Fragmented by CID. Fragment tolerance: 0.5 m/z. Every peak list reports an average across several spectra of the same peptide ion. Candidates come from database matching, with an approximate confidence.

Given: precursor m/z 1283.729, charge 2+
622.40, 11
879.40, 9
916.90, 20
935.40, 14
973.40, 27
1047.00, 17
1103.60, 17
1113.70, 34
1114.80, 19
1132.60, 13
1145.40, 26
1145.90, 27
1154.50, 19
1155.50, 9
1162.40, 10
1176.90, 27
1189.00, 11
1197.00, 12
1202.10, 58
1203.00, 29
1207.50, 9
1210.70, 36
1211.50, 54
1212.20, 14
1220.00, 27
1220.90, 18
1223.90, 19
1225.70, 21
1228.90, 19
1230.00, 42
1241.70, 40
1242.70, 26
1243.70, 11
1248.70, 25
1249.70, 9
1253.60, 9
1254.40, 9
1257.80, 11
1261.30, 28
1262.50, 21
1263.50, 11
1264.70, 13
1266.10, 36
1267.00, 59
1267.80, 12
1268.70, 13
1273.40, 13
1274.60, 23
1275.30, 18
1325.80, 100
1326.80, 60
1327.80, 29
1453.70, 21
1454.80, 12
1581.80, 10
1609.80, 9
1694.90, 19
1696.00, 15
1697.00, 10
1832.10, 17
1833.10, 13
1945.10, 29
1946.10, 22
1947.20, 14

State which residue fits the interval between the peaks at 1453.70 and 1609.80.
The two peaks differ by 156.10; this matches arginine (R), residue mass 156.10.

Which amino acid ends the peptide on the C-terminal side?
Residue: lysine (K).

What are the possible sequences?
LIQQFLTLRPDQQLHIFNTLK
Match confidence: firm

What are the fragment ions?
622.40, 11 y5
879.40, 9 unassigned
916.90, 20 unassigned
935.40, 14 unassigned
973.40, 27 unassigned
1047.00, 17 unassigned
1103.60, 17 b18²⁺
1113.70, 34 y9 or b9
1114.80, 19 unassigned
1132.60, 13 unassigned
1145.40, 26 unassigned
1145.90, 27 unassigned
1154.50, 19 unassigned
1155.50, 9 unassigned
1162.40, 10 unassigned
1176.90, 27 unassigned
1189.00, 11 unassigned
1197.00, 12 unassigned
1202.10, 58 unassigned
1203.00, 29 unassigned
1207.50, 9 unassigned
1210.70, 36 b10
1211.50, 54 unassigned
1212.20, 14 unassigned
1220.00, 27 unassigned
1220.90, 18 unassigned
1223.90, 19 unassigned
1225.70, 21 unassigned
1228.90, 19 unassigned
1230.00, 42 unassigned
1241.70, 40 y10
1242.70, 26 y10 iso1
1243.70, 11 unassigned
1248.70, 25 unassigned
1249.70, 9 unassigned
1253.60, 9 unassigned
1254.40, 9 unassigned
1257.80, 11 unassigned
1261.30, 28 unassigned
1262.50, 21 unassigned
1263.50, 11 unassigned
1264.70, 13 unassigned
1266.10, 36 unassigned
1267.00, 59 unassigned
1267.80, 12 unassigned
1268.70, 13 unassigned
1273.40, 13 unassigned
1274.60, 23 precursor-H2O²⁺
1275.30, 18 unassigned
1325.80, 100 b11
1326.80, 60 b11 iso1
1327.80, 29 unassigned
1453.70, 21 y12
1454.80, 12 y12 iso1
1581.80, 10 b13
1609.80, 9 y13
1694.90, 19 b14
1696.00, 15 b14 iso1
1697.00, 10 unassigned
1832.10, 17 b15
1833.10, 13 b15 iso1
1945.10, 29 b16
1946.10, 22 b16 iso1
1947.20, 14 unassigned

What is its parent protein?
Phosphatidate cytidylyltransferase 2 (Cds2, Q91XU8), residues 407 to 427.